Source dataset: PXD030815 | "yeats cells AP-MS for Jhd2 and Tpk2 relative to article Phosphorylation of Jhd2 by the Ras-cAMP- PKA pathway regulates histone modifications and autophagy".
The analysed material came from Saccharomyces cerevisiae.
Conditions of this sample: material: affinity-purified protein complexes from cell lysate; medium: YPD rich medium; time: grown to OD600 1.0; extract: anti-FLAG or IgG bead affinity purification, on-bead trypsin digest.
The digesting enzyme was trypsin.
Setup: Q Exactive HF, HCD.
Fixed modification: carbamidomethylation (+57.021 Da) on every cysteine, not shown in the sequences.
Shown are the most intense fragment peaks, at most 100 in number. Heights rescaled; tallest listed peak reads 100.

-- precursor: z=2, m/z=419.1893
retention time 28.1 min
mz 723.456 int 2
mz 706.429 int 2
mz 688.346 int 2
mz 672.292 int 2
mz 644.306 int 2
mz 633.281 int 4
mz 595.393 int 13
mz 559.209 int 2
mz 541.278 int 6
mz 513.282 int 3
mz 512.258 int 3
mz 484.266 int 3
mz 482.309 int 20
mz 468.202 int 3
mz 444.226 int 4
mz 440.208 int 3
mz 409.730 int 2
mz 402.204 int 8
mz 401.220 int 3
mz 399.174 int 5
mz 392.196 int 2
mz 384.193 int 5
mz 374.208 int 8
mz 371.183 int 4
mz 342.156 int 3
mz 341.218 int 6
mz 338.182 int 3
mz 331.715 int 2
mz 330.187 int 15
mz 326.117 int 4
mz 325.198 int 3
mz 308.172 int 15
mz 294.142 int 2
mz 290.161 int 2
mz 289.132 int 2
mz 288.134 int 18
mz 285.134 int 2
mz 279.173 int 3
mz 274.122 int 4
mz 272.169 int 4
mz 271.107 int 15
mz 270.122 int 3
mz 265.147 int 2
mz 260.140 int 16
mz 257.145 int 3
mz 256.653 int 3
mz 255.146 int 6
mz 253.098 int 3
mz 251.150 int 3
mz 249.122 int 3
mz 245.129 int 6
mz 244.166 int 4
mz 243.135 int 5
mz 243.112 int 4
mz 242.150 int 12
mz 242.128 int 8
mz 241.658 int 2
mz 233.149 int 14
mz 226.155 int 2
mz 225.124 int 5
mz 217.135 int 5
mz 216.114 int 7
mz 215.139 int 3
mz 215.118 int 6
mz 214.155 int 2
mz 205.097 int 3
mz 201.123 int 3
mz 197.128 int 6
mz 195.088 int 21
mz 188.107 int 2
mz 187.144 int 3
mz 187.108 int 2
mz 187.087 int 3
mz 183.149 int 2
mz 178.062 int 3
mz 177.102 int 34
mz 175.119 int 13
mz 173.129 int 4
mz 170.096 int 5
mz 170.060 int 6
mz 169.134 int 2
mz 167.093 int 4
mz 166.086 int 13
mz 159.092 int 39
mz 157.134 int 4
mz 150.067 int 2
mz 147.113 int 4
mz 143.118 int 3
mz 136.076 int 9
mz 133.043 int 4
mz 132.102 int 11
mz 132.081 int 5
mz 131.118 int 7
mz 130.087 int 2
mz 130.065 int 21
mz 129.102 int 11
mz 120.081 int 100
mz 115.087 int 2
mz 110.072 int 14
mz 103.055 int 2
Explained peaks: none made
Top candidate: not identified